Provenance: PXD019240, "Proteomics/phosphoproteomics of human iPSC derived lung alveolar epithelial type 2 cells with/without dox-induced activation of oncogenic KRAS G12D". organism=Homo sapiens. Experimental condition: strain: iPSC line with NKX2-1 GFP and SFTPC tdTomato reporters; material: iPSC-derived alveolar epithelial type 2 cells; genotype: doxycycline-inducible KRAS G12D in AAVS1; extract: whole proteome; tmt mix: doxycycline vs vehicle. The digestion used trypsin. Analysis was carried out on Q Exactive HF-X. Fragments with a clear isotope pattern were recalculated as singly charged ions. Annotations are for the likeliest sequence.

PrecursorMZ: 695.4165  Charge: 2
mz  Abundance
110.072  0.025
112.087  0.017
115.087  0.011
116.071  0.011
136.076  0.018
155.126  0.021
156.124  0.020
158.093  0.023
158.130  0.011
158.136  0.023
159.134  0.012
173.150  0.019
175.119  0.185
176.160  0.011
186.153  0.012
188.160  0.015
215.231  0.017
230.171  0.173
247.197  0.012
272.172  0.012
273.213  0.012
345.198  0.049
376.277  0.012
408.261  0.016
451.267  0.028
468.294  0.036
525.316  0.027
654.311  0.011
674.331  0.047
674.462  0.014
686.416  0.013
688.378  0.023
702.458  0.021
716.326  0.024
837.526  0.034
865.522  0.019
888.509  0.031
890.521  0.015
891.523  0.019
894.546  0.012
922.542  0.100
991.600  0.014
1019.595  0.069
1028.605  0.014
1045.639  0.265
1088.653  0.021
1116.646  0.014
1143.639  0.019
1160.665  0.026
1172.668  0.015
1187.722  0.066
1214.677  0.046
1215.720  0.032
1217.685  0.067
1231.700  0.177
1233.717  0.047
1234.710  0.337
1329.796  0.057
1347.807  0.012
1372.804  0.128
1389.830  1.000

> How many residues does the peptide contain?
Residue count: 8.

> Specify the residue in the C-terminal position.
Arginine [R].

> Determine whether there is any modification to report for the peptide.
Yes, the peptide carries a TMT 6/10/11-plex tag on the N-terminus and a TMT 6/10/11-plex tag on K2.

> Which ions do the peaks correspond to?
175.119 is y1, 468.294 is y4, 525.316 is y5, 688.378 is y6, 1045.639 is y7, 345.198 is b1, 702.458 is b2, 865.522 is b3, 922.542 is b4, 1019.595 is b5, 1116.646 is b6, 1215.720 is b7, 158.093 is y1-NH3, 451.267 is y4-NH3, 1028.605 is y7-NH3, 674.462 is a2, 837.526 is a3, 894.546 is a4, 991.600 is a5, 1088.653 is a6, 1187.722 is a7, 686.416 is p-H2O^2+, 1389.830 is p, 112.087 is imm. R-NH3, 136.076 is imm. Y, 230.171 is cleaved tag

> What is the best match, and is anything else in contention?
(+229.16)-DK(+229.16)YGPPVR (99%)